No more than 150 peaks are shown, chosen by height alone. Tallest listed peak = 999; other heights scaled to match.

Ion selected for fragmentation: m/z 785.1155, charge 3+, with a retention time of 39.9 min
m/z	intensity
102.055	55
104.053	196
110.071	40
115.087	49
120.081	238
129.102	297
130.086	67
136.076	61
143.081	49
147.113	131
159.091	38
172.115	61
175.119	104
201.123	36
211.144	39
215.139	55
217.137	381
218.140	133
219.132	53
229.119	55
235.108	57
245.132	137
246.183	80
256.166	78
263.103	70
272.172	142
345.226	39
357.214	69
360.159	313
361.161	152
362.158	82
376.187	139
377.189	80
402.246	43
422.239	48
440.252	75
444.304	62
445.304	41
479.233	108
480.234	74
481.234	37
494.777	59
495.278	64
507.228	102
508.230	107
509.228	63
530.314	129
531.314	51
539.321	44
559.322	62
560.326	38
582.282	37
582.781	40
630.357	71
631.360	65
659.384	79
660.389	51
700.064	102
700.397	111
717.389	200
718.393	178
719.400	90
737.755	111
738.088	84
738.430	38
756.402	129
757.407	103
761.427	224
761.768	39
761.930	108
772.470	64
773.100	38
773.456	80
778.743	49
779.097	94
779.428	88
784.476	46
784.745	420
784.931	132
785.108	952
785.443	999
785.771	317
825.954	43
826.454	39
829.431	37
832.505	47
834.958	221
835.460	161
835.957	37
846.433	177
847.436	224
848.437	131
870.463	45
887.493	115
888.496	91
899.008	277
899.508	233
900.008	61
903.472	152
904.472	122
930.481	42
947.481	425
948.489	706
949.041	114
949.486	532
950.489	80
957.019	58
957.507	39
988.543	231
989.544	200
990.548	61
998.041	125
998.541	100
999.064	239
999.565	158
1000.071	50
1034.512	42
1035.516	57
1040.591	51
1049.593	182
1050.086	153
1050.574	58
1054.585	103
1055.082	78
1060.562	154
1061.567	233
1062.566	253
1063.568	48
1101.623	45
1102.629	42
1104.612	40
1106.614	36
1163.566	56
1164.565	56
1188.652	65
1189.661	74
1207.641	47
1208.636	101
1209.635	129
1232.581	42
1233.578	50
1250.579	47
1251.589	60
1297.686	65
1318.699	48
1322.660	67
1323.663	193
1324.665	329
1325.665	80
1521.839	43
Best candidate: AALTTVKFPGFSRDIVSFGLVK
Probability correct: 90%
Mods: none | Monoisotopic mass: 2352.3206 Da | Mass error: +1.7 ppm | Share of listed intensity explained: 24% | Bond coverage: 9 of 21 | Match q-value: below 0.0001 | Source protein: Iron-sulfur cluster carrier protein (Amuc_2037, B2UP76) | Taxon: Akkermansia muciniphila | Measured neutral mass: 2352.325 Da
Ions assigned: a(2) (115.09) | Imm-F (120.08) | y(1)-H2O (129.10) | y(1)-NH3 (130.09) | b(2) (143.08) | y(1) (147.11) | y(2) (246.18) | b(3) (256.17) | b(4) (357.21) | b(5)-H2O (440.25) | b(6)-H2O (539.32) | y(19)^3 (700.06) | y(19)^3 isotope (700.40) | y(20)^3 (737.76) | y(20)^3 isotope (738.09) | y(14)^2 (761.43) | y(14)^2 isotope (761.93) | y(15)-H2O^2 (825.95) | y(15)-H2O^2 isotope (826.45) | b(8) (832.51) | y(15)^2 (834.96) | y(15)^2 isotope (835.46) | y(15)^2 2nd isotope (835.96) | b(17)-NH3^2 (887.49) | y(16)^2 (899.01) | y(16)^2 isotope (899.51) | y(16)^2 2nd isotope (900.01) | b(19)^2 (998.04) | b(19)^2 isotope (998.54) | y(18)^2 (999.06) | y(18)^2 isotope (999.57) | y(18)^2 2nd isotope (1000.07) | y(19)-H2O^2 (1040.59) | y(19)^2 (1049.59) | y(19)^2 isotope (1050.09) | b(20)^2 (1054.59) | b(20)^2 isotope (1055.08) | y(14) (1521.84)
Likely also present: MIDFLTESADVVAR/2 at m/z 783.90, with y(1) (175.12) | b(2) (245.13) | y(3) (345.23) | b(3) (360.16) | b(4) (507.23) | y(5) (559.32) | y(6) (630.36) | y(7) (717.39) | y(8) (846.43) | y(9) (947.48) | y(10) (1060.56) | y(11) (1207.64) | y(12) (1322.66)

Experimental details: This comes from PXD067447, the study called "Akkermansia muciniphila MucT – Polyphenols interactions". The sample originates from Akkermansia muciniphila ATCC BAA-835. Sample details: strain: MucT (ATCC BAA-835); material: cells; medium: basal medium; treatment: vehicle control; time: 12 h. For digestion, trypsin was used. The instrument was Orbitrap Exploris 480, and the fragmentation method was HCD.